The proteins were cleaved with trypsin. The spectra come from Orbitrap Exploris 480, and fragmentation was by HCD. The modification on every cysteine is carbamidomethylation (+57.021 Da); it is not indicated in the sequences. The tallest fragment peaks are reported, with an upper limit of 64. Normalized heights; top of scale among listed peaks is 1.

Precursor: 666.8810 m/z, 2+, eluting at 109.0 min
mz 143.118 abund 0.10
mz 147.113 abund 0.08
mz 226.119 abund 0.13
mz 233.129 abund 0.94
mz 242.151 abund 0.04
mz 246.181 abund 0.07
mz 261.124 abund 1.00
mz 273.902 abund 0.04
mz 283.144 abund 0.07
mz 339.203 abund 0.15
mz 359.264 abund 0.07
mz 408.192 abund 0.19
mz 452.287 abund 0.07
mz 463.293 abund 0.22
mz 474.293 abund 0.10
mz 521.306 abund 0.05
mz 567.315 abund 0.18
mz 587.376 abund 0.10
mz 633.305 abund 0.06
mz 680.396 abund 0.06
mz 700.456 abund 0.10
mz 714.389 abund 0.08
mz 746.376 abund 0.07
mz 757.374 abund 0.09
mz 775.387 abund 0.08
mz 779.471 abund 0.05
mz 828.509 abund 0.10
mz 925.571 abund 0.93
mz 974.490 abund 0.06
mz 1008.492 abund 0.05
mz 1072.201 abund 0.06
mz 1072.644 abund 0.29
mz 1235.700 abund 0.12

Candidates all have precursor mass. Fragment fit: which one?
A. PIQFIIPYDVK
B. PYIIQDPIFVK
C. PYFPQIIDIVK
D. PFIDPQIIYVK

PYFPQIIDIVK, candidate C.

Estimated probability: 0.99
Marked peaks: b2+ 261.124 | a2+ 233.129 | y8+ 925.571 | y9+ 1072.644 | y8++ 463.293 | b3+ 408.192 | int PQIID 567.315 | int PQI 339.203 | int PQ 226.119 | y10+ 1235.700 | y4+ 474.293 | y5+ 587.376 | y7+ 828.509 | y6+ 700.456 | y1+ 147.113 | y2+ 246.181 | int PQII 452.287 | b6+ 746.376 | y3+ 359.264 | int PQIIDI 680.396 | b8+ 974.490 | b5+ 633.305 | int QI 242.151